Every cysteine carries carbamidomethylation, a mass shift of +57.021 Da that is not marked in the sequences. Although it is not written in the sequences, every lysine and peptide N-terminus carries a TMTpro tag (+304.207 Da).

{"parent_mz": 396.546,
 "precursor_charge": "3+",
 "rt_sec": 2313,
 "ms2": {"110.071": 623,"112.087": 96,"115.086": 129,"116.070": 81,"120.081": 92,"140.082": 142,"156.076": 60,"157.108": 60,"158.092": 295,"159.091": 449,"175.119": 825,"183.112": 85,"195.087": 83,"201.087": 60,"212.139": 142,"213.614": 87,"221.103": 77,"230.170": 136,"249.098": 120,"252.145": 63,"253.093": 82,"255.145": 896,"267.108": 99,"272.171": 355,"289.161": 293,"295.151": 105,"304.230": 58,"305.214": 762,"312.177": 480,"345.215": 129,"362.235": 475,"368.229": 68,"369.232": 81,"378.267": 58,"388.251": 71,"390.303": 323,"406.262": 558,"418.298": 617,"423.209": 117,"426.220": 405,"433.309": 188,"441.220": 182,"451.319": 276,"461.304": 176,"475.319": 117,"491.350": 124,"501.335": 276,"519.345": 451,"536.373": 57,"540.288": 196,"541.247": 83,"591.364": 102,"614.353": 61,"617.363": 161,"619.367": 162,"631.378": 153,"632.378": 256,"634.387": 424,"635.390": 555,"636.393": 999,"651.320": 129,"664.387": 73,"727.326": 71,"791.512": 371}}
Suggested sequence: GVWDHGGR - 0.99
Explained intensity: 32%; Cleavages seen: 6 of 7; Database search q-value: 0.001; Source protein: Zinc finger protein 330 (Znf330, Q922H9); Organism: Mus musculus; Precursor neutral mass: 1186.616 Da
Fragment assignments: 175.119 is y1, 289.161 is y3, 426.220 is y4, 213.614 is y4++, 541.247 is y5, 727.326 is y6, 362.235 is b1, 461.304 is b2, 157.108 is y1-H2O, 158.092 is y1-NH3, 433.309 is a2, 110.071 is immonium H, 112.087 is immonium R-NH3, 159.091 is immonium W, 305.214 is intact tag

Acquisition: Derived from Mus musculus. The sample: material: chondrocytes; extract: total protein (unenriched); fraction: 02. Proteolysis was carried out with trypsin. Source instrument: Orbitrap Fusion Lumos.